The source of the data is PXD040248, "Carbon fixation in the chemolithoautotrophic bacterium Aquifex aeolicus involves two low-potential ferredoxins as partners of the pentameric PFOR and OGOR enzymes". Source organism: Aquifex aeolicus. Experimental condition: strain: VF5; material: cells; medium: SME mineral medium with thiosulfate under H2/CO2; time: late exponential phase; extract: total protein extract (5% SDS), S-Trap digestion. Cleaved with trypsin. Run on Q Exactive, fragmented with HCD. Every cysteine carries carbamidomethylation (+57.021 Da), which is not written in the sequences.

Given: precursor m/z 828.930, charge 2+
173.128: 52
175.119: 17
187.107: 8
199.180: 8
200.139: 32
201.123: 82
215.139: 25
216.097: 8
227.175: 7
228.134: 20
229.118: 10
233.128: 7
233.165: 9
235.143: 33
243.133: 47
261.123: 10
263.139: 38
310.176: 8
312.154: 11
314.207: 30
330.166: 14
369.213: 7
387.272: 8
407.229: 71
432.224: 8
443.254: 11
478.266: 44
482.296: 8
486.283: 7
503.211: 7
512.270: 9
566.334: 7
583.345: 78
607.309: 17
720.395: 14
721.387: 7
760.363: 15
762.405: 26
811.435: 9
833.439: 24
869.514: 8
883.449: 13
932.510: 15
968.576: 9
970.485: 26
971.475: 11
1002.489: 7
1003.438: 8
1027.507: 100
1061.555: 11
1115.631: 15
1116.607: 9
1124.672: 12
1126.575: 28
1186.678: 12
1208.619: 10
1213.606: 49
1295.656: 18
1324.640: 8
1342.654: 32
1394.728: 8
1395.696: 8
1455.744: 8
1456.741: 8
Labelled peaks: y6 762.405, y7 833.439, y8 932.510, y9 1061.555, y10 1208.619, y11 1295.656, y12 1394.728, b2 263.139, a2 235.143
Candidate peptides:
  YVVSFEVAPEFELK (0.90)
Modifications: none; Elemental formula: C80H117N15O23; Explained intensity: 14%; Backbone bonds with an ion: 7 of 13; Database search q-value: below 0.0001; Taxon: Aquifex aeolicus; Residues whose order the peaks leave open: Y1-V2, P9-K14